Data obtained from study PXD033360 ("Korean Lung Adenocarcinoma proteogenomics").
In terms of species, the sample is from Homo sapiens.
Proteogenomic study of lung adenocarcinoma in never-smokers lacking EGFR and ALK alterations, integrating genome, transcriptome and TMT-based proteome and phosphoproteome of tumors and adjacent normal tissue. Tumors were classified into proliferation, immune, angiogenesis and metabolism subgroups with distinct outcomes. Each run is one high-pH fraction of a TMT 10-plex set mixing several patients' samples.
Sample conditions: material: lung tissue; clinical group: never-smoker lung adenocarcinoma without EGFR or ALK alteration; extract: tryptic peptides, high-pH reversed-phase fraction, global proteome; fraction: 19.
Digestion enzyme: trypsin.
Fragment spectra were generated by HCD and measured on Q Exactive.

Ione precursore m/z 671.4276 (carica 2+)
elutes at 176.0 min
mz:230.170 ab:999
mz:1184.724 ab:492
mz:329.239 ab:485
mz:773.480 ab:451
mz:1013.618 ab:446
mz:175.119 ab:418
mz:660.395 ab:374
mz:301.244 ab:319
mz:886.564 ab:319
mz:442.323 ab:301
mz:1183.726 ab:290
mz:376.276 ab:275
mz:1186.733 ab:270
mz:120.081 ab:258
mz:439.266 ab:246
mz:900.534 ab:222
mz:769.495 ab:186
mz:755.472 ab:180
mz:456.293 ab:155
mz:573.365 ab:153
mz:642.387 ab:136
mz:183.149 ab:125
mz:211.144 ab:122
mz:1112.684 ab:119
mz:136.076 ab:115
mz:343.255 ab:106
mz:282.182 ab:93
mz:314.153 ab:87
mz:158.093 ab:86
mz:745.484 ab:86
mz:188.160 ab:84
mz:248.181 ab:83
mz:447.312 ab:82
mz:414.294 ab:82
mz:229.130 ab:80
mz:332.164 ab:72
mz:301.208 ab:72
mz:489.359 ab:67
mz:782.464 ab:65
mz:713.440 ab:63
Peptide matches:
1. [+229.1629]-VLMSLLPLAR 0.99
PTMs: a TMT 6/10/11-plex tag on the N-terminus | Formula: C59[13C]4H113N14[15N]O14S | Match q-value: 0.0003 | Protein's organism: Homo sapiens | Precursor neutral mass: 1340.841 Da | Residues the ladder does not order: P7-A9
Fragment ions: 158.09 -> y1-NH3; 175.12 -> y1; 183.15 -> internal-LP-CO; 211.14 -> internal-LP; 229.13 -> y2-NH3; 230.17 -> cleaved tag; 282.18 -> internal-PLA; 301.24 -> a1; 314.15 -> internal-LMS-H2O; 329.24 -> b1; 332.16 -> internal-LMS; 439.27 -> y4-NH3; 442.32 -> b2; 456.29 -> y4; 573.37 -> b3; 642.39 -> b4-H2O; 660.40 -> b4; 745.48 -> a5; 755.47 -> b5-H2O; 769.50 -> y7; 773.48 -> b5; 886.56 -> b6; 900.53 -> y8; 1013.62 -> y9